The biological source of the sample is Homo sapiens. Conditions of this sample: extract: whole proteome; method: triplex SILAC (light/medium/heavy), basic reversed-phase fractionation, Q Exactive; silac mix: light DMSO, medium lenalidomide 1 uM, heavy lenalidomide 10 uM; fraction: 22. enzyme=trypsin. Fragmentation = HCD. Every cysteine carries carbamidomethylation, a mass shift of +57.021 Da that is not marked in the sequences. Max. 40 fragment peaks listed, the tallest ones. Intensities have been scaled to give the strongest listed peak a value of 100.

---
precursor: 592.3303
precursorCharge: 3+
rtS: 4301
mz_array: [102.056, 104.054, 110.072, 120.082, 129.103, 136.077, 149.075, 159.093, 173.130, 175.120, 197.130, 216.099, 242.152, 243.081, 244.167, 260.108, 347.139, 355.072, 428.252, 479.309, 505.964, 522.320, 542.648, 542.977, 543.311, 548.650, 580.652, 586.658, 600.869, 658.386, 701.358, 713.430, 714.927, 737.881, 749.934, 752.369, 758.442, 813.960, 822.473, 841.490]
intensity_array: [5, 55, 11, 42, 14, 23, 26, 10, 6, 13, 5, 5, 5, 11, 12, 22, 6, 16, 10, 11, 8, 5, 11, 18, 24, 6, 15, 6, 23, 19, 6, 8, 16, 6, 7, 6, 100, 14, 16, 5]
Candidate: MQSLDKDIVALMVRR
Match confidence: high
Modifications: none
Chemical formula: C75H135N23O22S2
Monoisotopic mass: 1773.9593 Da
From protein: DNA topoisomerase 2-alpha (TOP2A, P11388)
Location: 228-242
Marked peaks: 104.054 M immonium | 175.120 y(1) | 216.099 int QS | 243.081 b(2)-NH3 | 260.108 b(2) | 347.139 b(3) | 479.309 y(8)(2+) | 505.964 y(13)(3+) | 548.650 y(14)(3+) | 586.658 p-NH3(3+) | 600.869 y(10)(2+) | 658.386 y(11)(2+) | 714.927 y(12)(2+) | 749.934 y(13)-NH3(2+) | 758.442 y(13)(2+) | 813.960 y(14)-NH3(2+) | 822.473 y(14)(2+)